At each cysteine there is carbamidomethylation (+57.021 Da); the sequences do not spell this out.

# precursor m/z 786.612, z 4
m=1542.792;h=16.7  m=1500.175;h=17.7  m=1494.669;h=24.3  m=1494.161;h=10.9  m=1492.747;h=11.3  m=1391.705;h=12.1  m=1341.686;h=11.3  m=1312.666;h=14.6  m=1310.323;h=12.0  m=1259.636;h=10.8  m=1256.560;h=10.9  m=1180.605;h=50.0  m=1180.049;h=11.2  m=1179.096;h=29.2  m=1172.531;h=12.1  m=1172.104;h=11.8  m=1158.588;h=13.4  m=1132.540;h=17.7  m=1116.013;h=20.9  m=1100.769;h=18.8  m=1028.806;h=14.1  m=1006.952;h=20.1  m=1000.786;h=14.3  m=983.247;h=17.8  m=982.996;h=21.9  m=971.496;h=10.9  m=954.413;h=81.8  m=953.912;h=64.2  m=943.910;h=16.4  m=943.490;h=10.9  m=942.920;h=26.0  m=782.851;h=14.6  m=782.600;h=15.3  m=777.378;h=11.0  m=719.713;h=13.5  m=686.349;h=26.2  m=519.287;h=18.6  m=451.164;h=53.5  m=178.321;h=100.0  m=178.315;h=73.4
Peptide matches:
- QDLMQEVDRTVDHMKDEAANFPDPADR	60%
Explained peaks:
m=1542.792;h=16.7(n/a)  m=1500.175;h=17.7(z26^2+)  m=1494.669;h=24.3(n/a)  m=1494.161;h=10.9(n/a)  m=1492.747;h=11.3(n/a)  m=1391.705;h=12.1(n/a)  m=1341.686;h=11.3(n/a)  m=1312.666;h=14.6(n/a)  m=1310.323;h=12.0(n/a)  m=1259.636;h=10.8(n/a)  m=1256.560;h=10.9(z22^2+)  m=1180.605;h=50.0(n/a)  m=1180.049;h=11.2(n/a)  m=1179.096;h=29.2(n/a)  m=1172.531;h=12.1(c20^2+)  m=1172.104;h=11.8(n/a)  m=1158.588;h=13.4(n/a)  m=1132.540;h=17.7(c9)  m=1116.013;h=20.9(n/a)  m=1100.769;h=18.8(n/a)  m=1028.806;h=14.1(n/a)  m=1006.952;h=20.1(z18^2+)  m=1000.786;h=14.3(n/a)  m=983.247;h=17.8(n/a)  m=982.996;h=21.9(n/a)  m=971.496;h=10.9(n/a)  m=954.413;h=81.8(n/a)  m=953.912;h=64.2(n/a)  m=943.910;h=16.4(n/a)  m=943.490;h=10.9(n/a)  m=942.920;h=26.0(n/a)  m=782.851;h=14.6(n/a)  m=782.600;h=15.3(n/a)  m=777.378;h=11.0(n/a)  m=719.713;h=13.5(n/a)  m=686.349;h=26.2(n/a)  m=519.287;h=18.6(n/a)  m=451.164;h=53.5(n/a)  m=178.321;h=100.0(n/a)  m=178.315;h=73.4(n/a)

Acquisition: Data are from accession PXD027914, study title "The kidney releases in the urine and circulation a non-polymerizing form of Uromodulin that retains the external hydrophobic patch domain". Conditions of this sample: organism: Homo sapiens; method: Orbitrap Fusion Lumos, trypsin digest, EThcD. The peptides result from digestion with trypsin. The peptide ions were fragmented by EThcD.